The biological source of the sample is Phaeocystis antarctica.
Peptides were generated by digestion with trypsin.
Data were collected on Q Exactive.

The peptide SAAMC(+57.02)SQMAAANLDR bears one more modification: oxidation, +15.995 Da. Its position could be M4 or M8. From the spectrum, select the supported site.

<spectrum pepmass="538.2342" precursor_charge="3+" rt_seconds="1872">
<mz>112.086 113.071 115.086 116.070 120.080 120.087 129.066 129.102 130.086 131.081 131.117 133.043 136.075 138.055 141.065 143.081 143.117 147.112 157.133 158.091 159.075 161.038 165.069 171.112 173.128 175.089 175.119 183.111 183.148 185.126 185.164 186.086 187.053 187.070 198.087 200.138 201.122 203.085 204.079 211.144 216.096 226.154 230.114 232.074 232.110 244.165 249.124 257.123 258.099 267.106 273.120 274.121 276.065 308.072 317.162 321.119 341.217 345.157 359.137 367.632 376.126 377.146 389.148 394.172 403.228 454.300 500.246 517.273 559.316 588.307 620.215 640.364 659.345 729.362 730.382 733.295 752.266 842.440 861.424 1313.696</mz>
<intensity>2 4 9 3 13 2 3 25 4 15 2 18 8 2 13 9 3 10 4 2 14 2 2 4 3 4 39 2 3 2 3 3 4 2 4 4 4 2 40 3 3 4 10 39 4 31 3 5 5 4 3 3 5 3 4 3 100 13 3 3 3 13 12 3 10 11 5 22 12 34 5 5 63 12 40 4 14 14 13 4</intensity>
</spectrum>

It is M4, and not M8, that fits b4 at 377.146, b7 at 752.266 and y8 at 861.424. Modified at M4: SAAM(+15.99)C(+57.02)SQMAAANLDR.

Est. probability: 99%
Marked peaks: 175.119 is y1 | 403.228 is y3 | 517.273 is y4 | 588.307 is y5 | 659.345 is y6 | 730.382 is y7 | 861.424 is y8 | 159.075 is b2 | 230.114 is b3 | 377.146 is b4 | 752.266 is b7 | 158.091 is y1-NH3 | 273.120 is y2-NH3 | 500.246 is y4-NH3 | 141.065 is b2-H2O | 359.137 is b4-H2O | 131.081 is a2 | 257.123 is internal AAN | 274.121 is internal MAA | 376.126 is internal C(+57.02)SQ | 112.086 is imm. R-NH3 | 133.043 is imm. C(cam)
Another precursor seems to contribute: C(+57.02)AIC(+57.02)DIPPK, 2+, precursor 537.26. Ions: 147.112 is y1 | 232.074 is b2 | 244.165 is y2 | 341.217 is y3 | 345.157 is b3 | 454.300 is y4 | 620.215 is b5 | 729.362 is y6 | 733.295 is b6 | 842.440 is y7